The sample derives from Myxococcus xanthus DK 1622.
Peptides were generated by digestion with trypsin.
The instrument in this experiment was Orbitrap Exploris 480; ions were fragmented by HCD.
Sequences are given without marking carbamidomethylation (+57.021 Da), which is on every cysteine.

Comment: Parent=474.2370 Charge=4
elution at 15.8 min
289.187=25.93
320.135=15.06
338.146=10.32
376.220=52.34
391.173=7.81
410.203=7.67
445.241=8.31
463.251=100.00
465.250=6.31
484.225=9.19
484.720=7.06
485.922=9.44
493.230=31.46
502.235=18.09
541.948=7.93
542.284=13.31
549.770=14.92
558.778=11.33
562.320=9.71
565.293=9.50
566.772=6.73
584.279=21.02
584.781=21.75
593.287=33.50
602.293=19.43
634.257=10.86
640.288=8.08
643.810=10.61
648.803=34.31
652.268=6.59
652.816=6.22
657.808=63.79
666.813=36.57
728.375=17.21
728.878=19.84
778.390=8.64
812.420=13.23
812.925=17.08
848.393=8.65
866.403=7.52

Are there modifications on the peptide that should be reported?
Nope.

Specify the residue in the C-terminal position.
Lysine (K)

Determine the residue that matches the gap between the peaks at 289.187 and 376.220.
The distance between the peaks is 87.033, which fits the residue mass of serine (S), 87.032.

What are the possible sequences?
1. EAHAENLTHLSEVSSAAK | 99%

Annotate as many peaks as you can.
463.25: y5, 657.81: b12-H2O++, 376.22: y4, 666.81: b12++, 593.29: b11-H2O++, 493.23: b9-H2O++, 289.19: y3, 602.29: b11++, 502.24: b9++, 320.14: b3-H2O, 549.77: b10-H2O++, 558.78: b10++, 634.26: b6-H2O, 338.15: b3, 562.32: y6, 565.29: y11++, 848.39: b8-H2O, 778.39: y8, 445.24: y5-H2O, 391.17: b4-H2O, 866.40: b8, 652.27: b6